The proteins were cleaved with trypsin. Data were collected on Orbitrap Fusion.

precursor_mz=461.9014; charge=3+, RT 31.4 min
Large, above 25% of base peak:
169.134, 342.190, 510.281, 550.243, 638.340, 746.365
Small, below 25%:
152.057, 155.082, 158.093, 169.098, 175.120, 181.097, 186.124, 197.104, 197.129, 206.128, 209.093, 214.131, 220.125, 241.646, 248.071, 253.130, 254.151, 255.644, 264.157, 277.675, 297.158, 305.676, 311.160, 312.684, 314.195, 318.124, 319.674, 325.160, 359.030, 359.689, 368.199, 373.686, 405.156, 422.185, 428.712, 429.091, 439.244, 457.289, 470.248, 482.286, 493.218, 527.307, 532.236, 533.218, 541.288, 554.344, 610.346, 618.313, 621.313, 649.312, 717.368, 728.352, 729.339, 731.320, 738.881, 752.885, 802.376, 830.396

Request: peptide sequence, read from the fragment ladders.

The precursor ion (m/z 461.9014, charge 3+) has a neutral mass of 1382.682 Da.

Series: y; read from: C-terminus; start: water plus a proton (19.018):
y1 175.120: +156.102 = R
y3 422.185: +247.065 = a gap consistent with C(+57.02) + S
y4 493.218: +71.033 = A
y5 550.243: +57.025 = G
y6 649.312: +99.069 = V
y7 746.365: +97.053 = P
Interval from the last y ion to the full peptide (MH+): 637.32 = a stretch of undetermined residues

From the N-terminus, the b series, with one proton (1.007) as its origin:
b2 214.131: +213.124 = a gap consistent with G + R, or N + V
b3 342.190: +128.059 = Q
b4 439.244: +97.054 = P
b5 510.281: +71.037 = A
b6 638.340: +128.059 = Q

Combined: (213.124 Da)QPAQPVGA(247.065 Da)R. These steps give only the mass of each gap.

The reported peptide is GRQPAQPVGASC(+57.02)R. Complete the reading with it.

Gap 213.124 -> GR (213.123)
Gap 247.065 -> SC(+57.02) (247.063)
Total: 1382.684 Da calculated, 1382.682 Da from the precursor.

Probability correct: 99%
Explained peaks: 175.120: y1, 422.185: y3, 493.218: y4, 550.243: y5, 649.312: y6, 325.160: y6^2, 746.365: y7, 373.686: y7^2, 214.131: b2, 342.190: b3, 439.244: b4, 220.125: b4^2, 510.281: b5, 255.644: b5^2, 638.340: b6, 319.674: b6^2, 368.199: b7^2, 158.093: y1-NH3, 318.124: y2-NH3, 405.156: y3-NH3, 532.236: y5-H2O, 533.218: y5-NH3, 728.352: y7-H2O, 729.339: y7-NH3, 428.712: y8-H2O^2, 197.104: b2-NH3, 621.313: b6-NH3, 311.160: b6-NH3^2, 359.689: b7-NH3^2, 314.195: a3, 482.286: a5, 610.346: a6, 169.098: int(PA), 169.134: int(PV-CO), 197.129: int(PV), 248.071: int(SC(+57.02)), 254.151: int(PVG), 297.158: int(QPA)